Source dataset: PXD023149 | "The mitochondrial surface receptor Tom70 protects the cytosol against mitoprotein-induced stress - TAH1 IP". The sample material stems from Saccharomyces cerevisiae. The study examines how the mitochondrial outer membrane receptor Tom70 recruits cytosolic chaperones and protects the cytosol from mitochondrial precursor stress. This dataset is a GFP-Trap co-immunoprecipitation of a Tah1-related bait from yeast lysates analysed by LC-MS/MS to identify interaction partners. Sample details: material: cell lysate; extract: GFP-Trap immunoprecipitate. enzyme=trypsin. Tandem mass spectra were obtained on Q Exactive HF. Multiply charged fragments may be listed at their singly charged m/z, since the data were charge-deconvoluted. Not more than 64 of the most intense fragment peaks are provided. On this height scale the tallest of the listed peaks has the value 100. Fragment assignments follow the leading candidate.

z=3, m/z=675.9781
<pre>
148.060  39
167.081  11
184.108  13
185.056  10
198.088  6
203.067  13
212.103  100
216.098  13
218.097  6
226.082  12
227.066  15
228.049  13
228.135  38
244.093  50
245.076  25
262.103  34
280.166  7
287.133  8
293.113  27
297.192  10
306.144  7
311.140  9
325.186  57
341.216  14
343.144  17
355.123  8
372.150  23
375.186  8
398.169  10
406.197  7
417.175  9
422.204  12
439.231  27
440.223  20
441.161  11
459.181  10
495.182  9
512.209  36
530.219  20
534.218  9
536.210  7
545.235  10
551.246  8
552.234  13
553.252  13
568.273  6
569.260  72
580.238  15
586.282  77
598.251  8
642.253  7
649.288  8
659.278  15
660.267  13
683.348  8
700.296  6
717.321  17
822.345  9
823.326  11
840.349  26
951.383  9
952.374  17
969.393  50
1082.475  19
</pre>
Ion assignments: 148.060 [y1], 262.103 [y2], 375.186 [y3], 586.282 [y5], 717.321 [y6], 244.093 [b2], 372.150 [b3], 459.181 [b4], 530.219 [b5], 840.349 [b7], 969.393 [b8], 1082.475 [b9], 245.076 [y2-NH3], 568.273 [y5-H2O], 569.260 [y5-NH3], 700.296 [y6-NH3], 226.082 [b2-H2O], 227.066 [b2-NH3], 355.123 [b3-NH3], 512.209 [b5-H2O], 659.278 [b6-H2O], 660.267 [b6-NH3], 822.345 [b7-H2O], 823.326 [b7-NH3], 951.383 [b8-H2O], 952.374 [b8-NH3], 216.098 [a2], 184.108 [internal PN-CO], 212.103 [internal PN], 228.135 [internal LN], 287.133 [internal QSA], 293.113 [internal YE], 306.144 [internal SAF], 311.140 [internal FY], 325.186 [internal PNL], 341.216 [internal ILN], 343.144 [internal NMP], 406.197 [internal YEI], 439.231 [internal PNLN]
Proposed sequence: DQQSAFYEILNMPNLNE
Confidence: 99%
Chemical formula: C88H132N22O31S | Theoretical neutral mass: 2024.9150 Da | Precursor mass error: -1.2 ppm | Matched intensity: 79% | Bonds covered: 12 of 16 | Protein: Immunoglobulin G-binding protein A (spa, P38507) | Location: 103-119 | Organism: Staphylococcus aureus | Observed mass: 2024.912 Da